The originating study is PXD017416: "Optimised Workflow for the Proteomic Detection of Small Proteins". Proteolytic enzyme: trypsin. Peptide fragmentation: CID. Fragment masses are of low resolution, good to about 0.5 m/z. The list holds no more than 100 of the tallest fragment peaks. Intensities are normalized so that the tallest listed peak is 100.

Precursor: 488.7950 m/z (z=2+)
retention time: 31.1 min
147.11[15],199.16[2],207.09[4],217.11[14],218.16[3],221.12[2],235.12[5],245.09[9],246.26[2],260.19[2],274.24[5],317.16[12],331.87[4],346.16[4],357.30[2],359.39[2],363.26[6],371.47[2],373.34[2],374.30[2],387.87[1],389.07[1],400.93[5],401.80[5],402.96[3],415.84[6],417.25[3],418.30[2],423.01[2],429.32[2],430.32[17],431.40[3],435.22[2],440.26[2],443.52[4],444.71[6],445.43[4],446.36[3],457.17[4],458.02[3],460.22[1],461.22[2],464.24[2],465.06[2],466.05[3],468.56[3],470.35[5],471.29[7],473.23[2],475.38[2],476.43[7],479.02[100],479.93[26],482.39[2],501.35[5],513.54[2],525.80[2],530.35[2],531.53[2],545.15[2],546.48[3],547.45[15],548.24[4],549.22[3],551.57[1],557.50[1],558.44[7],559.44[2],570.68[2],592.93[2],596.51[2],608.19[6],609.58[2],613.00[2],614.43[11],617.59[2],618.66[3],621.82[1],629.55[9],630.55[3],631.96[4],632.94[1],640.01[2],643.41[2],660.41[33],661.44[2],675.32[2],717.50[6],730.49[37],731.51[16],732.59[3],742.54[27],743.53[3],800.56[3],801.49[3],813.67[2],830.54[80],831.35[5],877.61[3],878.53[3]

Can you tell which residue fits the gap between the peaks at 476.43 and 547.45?
The observed gap, 71.02, agrees with the residue mass of alanine (A), 71.04.

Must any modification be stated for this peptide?
No reportable modification.

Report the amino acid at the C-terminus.
Q, glutamine.

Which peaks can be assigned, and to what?
- y1+ +Q, 147.11
- y3+ +GI, 317.16
- y4+ +L, 430.32
- y5+ +A, 501.35
- y6+ +I, 614.43
- y7+ +K, 742.54
- b2+ +YA, 235.12
- b3+ +K, 363.26
- b4+ +I, 476.43
- b5+ +A, 547.45
- b6+ +L, 660.41
- b7+ +G, 717.50
- b8+ +I, 830.54
- b2-H2O+, 217.11
- b3-NH3+, 346.16
- b5-NH3+, 530.35
- b6-NH3+, 643.41
- a2+, 207.09
- y4+ M+1, 431.40
- b6+ M+1, 661.44
- y7+ M+1, 743.53
- b8+ M+1, 831.35

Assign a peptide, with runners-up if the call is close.
YAKIALGIQ
Certainty: very strong, 99%

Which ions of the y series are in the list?
y1, y3, y4, y5, y6 and y7.

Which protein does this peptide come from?
Fe-S protein maturation auxiliary factor YitW (yitW, P70949), residues 94 to 102.

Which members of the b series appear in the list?
b2, b3, b4, b5, b6, b7 and b8.